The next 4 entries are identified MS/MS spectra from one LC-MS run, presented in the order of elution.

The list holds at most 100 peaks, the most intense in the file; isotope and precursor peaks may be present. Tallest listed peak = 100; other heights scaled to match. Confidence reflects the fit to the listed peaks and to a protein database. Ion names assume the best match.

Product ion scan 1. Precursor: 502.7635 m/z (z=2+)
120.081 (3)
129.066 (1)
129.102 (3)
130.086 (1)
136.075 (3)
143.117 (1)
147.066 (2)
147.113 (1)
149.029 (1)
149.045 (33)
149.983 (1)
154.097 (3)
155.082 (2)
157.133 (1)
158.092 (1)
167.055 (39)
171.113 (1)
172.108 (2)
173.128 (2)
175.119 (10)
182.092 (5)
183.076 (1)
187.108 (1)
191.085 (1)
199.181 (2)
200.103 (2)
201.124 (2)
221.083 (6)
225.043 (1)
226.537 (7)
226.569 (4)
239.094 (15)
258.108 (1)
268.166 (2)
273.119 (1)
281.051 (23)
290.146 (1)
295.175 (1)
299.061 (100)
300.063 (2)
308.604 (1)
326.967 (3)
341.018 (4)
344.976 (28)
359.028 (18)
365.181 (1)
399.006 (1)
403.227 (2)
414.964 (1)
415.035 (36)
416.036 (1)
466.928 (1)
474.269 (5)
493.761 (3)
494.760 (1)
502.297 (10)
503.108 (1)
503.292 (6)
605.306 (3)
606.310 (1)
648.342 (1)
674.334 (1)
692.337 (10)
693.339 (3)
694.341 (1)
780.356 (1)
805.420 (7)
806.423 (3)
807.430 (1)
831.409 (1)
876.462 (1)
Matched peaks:
| m/z | ion |
|---|---|
| 692.337 | y6 |
| 175.119 | y1 |
| 805.420 | y7 |
| 182.092 | b2-H2O |
| 474.269 | y4 |
| 493.761 | p-H2O++ |
| 605.306 | y5 |
| 806.423 | y7 13C |
| 693.339 | y6 13C |
| 172.108 | a2 |
| 200.103 | b2 |
| 403.227 | y3 |
| 158.092 | y1-NH3 |
| 876.462 | y8 |
| 674.334 | y6-H2O |
| 183.076 | b2-NH3 |
| 273.119 | y2-NH3 |
| 290.146 | y2 |
| 606.310 | y5 13C |
| 694.341 | y6 13C2 |
| 807.430 | y7 13C2 |
| 295.175 | b3-H2O |
Top candidate: QAISMALDR 90%

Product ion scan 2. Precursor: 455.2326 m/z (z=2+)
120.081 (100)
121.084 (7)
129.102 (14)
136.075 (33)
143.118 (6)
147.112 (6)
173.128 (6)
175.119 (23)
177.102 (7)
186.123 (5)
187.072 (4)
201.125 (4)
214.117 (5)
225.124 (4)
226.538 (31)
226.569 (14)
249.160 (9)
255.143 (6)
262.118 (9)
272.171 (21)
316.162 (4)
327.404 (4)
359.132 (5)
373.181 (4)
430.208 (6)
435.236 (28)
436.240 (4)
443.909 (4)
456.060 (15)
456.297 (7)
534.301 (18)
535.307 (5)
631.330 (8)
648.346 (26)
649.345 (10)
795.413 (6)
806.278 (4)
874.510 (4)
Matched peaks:
| m/z | ion |
|---|---|
| 120.081 | F immonium |
| 136.075 | Y immonium |
| 435.236 | y3 |
| 648.346 | y5 |
| 175.119 | y1 |
| 272.171 | y2 |
| 534.301 | y4 |
| 649.345 | y5 13C |
| 262.118 | b3 |
| 121.084 | F immonium 13C |
| 795.413 | y6 |
| 255.143 | y2-NH3 |
| 186.123 | NV-CO internal |
| 359.132 | b4-NH3 |
| 214.117 | NV internal |
| 535.307 | y4 13C |
| 316.162 | y5-NH3++ |
| 436.240 | y3 13C |
Top candidate: GGFNVYPR 99%

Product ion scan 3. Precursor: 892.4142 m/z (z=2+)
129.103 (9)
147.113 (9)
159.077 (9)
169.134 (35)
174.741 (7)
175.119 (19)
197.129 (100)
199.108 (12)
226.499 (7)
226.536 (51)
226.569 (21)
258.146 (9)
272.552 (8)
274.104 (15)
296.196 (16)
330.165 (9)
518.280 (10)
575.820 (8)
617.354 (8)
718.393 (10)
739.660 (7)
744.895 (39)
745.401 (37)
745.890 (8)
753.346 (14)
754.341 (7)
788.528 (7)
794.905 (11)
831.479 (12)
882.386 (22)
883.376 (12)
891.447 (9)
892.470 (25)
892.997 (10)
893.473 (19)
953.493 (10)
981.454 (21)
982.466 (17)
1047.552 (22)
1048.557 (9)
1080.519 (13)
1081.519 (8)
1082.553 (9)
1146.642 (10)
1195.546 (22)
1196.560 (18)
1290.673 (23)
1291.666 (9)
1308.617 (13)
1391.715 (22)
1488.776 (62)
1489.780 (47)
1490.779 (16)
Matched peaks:
| m/z | ion |
|---|---|
| 1195.546 | y10 |
| 882.386 | y7 |
| 981.454 | y8 |
| 175.119 | y1 |
| 982.466 | y8 13C |
| 274.104 | b3 |
| 753.346 | y6 |
| 1080.519 | y9 |
| 1308.617 | y11 |
| 330.165 | TLD internal |
| 159.077 | b2 |
| 1081.519 | y9 13C |
Top candidate: SADTTLDVVEGMQFDR 99%

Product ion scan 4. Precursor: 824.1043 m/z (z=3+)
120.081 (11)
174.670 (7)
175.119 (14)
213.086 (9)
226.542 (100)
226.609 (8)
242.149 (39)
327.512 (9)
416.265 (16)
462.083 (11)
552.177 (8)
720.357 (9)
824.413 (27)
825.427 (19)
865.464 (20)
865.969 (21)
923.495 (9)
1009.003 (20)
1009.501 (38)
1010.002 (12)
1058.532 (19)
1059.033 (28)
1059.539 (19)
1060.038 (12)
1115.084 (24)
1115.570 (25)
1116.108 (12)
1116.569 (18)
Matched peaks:
| m/z | ion |
|---|---|
| 242.149 | b2 |
| 1009.501 | y18++ 13C |
| 1059.033 | y19++ 13C |
| 1115.084 | y20++ |
| 865.969 | y15++ 13C |
| 1009.003 | y18++ |
| 865.464 | y15++ |
| 1059.539 | y19++ 13C2 |
| 1058.532 | y19++ |
| 416.265 | y4 |
| 175.119 | y1 |
| 1060.038 | y19++ 13C3 |
| 1010.002 | y18++ 13C2 |
| 120.081 | F immonium |
Top candidate: LQIVGDDLFVTNPERLEDGIAR 90%

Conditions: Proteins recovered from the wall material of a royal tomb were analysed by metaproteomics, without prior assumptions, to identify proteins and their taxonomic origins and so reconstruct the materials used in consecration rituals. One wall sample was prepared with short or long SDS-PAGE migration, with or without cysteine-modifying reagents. Experimental condition: material: tomb wall material. Protein digestion was performed with trypsin. The measurements used Orbitrap Exploris 480 as the mass spectrometer and HCD for fragmentation.